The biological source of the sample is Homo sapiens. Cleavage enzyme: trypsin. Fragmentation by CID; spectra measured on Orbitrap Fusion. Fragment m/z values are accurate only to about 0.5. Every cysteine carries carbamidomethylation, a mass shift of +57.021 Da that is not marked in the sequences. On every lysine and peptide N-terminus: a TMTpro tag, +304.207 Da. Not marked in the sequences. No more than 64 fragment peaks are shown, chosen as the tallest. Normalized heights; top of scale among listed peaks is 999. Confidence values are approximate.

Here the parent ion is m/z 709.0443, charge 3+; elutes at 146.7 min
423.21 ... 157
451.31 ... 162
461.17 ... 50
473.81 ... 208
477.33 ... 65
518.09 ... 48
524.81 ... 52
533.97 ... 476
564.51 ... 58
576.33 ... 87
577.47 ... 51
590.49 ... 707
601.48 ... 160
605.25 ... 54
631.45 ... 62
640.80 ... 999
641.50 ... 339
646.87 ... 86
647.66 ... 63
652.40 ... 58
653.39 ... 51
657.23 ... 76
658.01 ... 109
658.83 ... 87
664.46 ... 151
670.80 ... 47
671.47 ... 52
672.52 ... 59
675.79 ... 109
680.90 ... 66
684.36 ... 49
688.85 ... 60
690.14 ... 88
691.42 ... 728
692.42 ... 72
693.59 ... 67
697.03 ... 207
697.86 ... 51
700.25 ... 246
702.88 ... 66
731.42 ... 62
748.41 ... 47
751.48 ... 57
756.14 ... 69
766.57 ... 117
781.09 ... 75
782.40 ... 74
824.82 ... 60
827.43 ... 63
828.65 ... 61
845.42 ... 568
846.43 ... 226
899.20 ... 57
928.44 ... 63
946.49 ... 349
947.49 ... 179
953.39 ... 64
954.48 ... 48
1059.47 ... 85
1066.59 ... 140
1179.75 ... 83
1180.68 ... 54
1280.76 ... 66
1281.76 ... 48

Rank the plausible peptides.
1) SFIWDLITPTADGQTR: 99%

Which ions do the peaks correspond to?
- 461.17: y(4)
- 576.33: y(5)
- 748.41: y(7)
- 845.42: y(8)
- 423.21: y(8)^2
- 946.49: y(9)
- 473.81: y(9)^2
- 1059.47: y(10)
- 652.40: b(3)
- 1066.59: b(6)
- 533.97: b(6)^2
- 1179.75: b(7)
- 590.49: b(7)^2
- 1280.76: b(8)
- 640.80: b(8)^2
- 827.43: y(8)-H2O
- 928.44: y(9)-H2O
- 766.57: b(11)-H2O^2
- 846.43: y(8)+i
- 947.49: y(9)+i
- 1180.68: b(7)+i
- 1281.76: b(8)+i